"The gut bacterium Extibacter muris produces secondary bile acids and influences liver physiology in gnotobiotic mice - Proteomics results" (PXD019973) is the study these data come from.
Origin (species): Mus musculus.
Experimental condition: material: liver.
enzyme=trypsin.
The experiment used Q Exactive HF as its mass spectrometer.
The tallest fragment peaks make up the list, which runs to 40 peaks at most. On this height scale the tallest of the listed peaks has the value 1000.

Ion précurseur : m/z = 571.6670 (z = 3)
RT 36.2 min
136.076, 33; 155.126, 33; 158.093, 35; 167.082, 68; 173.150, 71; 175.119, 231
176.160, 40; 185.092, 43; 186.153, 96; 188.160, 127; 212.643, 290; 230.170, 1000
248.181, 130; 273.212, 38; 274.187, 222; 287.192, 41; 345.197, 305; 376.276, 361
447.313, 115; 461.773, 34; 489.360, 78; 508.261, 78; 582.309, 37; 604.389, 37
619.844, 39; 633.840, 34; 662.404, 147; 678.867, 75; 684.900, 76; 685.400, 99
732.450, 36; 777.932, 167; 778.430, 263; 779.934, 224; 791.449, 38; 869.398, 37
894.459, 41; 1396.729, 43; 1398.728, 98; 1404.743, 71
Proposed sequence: [TMT6plex]-DYGK[TMT6plex]ESQAK[TMT6plex], 0.99
Elemental formula: C67[13C]12H128N15[15N]3O23
Error: +4.6 ppm
Explained intensity: 46%
Cleavages seen: 6 of 8
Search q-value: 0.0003
Source protein: Small ribosomal subunit protein eS12 (Rps12, P63323)
Location: 113-121
Precursor neutral mass: 1711.979 Da
Order not shown by the fragments: G3-K4, S6-Q7
Marked peaks:
imm Y: 136.076
cleaved tag: 230.170
b1: 345.197
y1: 376.276
y2: 447.313
b4^2: 461.773
b2: 508.261
b7^2: 633.840
y4: 662.404
y8^2: 684.900
y8^2 13C: 685.400
y5: 791.449